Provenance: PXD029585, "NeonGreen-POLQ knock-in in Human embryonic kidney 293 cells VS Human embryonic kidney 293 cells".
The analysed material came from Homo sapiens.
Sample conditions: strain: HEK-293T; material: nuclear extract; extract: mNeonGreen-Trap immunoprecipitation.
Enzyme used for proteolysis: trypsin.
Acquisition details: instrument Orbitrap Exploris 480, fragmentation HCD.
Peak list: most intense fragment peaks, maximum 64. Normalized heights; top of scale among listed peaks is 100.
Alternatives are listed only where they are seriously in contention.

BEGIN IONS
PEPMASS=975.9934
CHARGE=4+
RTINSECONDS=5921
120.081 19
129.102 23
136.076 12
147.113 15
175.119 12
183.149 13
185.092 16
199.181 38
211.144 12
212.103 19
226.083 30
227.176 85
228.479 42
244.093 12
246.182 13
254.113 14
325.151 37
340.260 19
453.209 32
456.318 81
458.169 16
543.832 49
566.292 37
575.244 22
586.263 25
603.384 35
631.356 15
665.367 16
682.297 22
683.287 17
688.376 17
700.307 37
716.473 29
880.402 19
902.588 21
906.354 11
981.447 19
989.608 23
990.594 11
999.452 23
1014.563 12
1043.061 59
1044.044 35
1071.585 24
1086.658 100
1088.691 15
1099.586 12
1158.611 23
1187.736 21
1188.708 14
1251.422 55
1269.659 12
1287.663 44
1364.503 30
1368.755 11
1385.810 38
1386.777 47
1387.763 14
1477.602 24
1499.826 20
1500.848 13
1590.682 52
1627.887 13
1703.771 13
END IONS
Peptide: ILLPSFQDSEDDDDILPNMDKNPTTPSSVIFPLVK (high, 90%)
Modified residues: none
Precursor error: +1.4 ppm
Matched intensity: 50%
Protein's organism: Homo sapiens
Observed mass: 3899.944 Da
Annotation:
- 1086.658: y10
- 227.176: b2
- 456.318: y4
- 1043.061: y19²⁺
- 1590.682: b14
- 543.832: y10²⁺
- 1385.810: y13
- 199.181: a2
- 700.307: PNMDKN internal
- 603.384: y5
- 716.473: y6
- 586.263: PNMDK internal
- 989.608: y9
- 129.102: y1-H2O
- 575.244: PSFQD internal
- 212.103: PN internal
- 120.081: imm(F)
- 340.260: b3
- 458.169: PNMD internal
- 185.092: PS internal
- 147.113: y1
- 246.182: y2
- 1703.771: b15
- 183.149: LP-CO internal
- 244.093: QD internal
- 211.144: LP internal